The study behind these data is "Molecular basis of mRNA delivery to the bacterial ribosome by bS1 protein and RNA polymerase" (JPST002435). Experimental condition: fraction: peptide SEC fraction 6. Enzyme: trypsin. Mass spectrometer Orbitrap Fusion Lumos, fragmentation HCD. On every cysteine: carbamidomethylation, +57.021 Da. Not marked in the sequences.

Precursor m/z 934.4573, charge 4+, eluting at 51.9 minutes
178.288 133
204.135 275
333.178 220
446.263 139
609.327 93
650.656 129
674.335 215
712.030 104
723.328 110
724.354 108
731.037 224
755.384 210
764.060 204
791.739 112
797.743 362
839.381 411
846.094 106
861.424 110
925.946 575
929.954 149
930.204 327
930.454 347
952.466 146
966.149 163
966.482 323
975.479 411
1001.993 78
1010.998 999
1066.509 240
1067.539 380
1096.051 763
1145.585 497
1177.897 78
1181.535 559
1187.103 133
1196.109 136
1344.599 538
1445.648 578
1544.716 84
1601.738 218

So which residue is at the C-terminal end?
Residue: lysine (K).

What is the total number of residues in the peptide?
Peptide length = 34 residues.

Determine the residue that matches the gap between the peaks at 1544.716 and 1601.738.
The gap amounts to 57.022; the matching residue is glycine (G) at residue mass 57.021.

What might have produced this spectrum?
* KAPTADLEDDRPSLPDEVALGVTYDNIDDYLEGK (0.99)

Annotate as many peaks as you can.
1010.998 (b19++); 1096.051 (b21++); 1445.648 (y12); 925.946 (b17++); 1181.535 (y10); 1344.599 (y11); 1145.585 (b22++); 839.381 (y7); 975.479 (b18++); 1067.539 (b20++); 797.743 (b23+++); 930.454 (prec-NH3++++ 13C); 930.204 (prec-NH3++++); 966.482 (b18-H2O++); 204.135 (y2); 1066.509 (y9); 731.037 (b21+++); 333.178 (y3); 1601.738 (y14); 674.335 (b19+++); 755.384 (b14++); 764.060 (b22+++); 966.149 (b27+++); 929.954 (prec-H2O++++); 952.466 (y8); 446.263 (y4); 1196.109 (b23++); 1187.103 (b23-H2O++); 650.656 (b18+++); 861.424 (b16++); 723.328 (y12++); 724.354 (y6); 712.030 (b20+++); 609.327 (y5); 1544.716 (y13); 1001.993 (b19-H2O++); 1177.897 (b32+++)

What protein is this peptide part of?
NH(3)-dependent NAD(+) synthetase (nadE, Q8XDZ9), residues 208 to 241.

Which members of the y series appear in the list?
y2, y3, y4, y5, y6, y7, y8, y9, y10, y11, y12, y13 and y14.